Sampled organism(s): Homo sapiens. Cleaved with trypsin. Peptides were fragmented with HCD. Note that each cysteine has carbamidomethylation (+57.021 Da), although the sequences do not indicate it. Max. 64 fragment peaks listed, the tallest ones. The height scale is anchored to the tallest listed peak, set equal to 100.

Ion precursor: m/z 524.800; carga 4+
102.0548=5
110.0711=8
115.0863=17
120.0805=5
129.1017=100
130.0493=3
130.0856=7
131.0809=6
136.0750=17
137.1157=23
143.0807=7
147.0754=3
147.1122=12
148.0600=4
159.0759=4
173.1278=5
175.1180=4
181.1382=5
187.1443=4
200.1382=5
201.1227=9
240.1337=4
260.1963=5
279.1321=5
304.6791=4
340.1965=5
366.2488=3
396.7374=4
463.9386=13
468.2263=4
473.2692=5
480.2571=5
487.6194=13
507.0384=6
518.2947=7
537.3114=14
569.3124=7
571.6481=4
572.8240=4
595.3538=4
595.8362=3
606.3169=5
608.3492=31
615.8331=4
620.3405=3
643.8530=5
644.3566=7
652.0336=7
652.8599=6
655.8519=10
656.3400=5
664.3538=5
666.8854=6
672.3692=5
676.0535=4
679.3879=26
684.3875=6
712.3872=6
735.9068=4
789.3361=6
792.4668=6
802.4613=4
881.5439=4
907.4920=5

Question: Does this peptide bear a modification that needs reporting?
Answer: No modifications to list.

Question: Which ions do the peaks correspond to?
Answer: 147.11 -> y1, 537.31 -> y4, 608.35 -> y5, 304.68 -> y5^2+, 679.39 -> y6, 340.20 -> y6^2+, 792.47 -> y7, 396.74 -> y7^2+, 907.49 -> y8, 518.29 -> y9^2+, 664.35 -> y11^2+, 571.65 -> y14^3+, 652.03 -> y16^3+, 507.04 -> y17^4+, 143.08 -> b2, 595.35 -> b10^2+, 652.86 -> b11^2+, 473.27 -> b12^3+, 129.10 -> y1-18, 130.09 -> y1-17, 200.14 -> y2-18, 201.12 -> y2-17, 366.25 -> b4-18, 643.85 -> b11-18^2+, 644.36 -> b11-17^2+, 735.91 -> b13-18^2+, 115.09 -> a2, 102.05 -> immonium E, 136.08 -> immonium Y

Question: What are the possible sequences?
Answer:
* AAKLKEKYEKDIAAYRAK | 0.99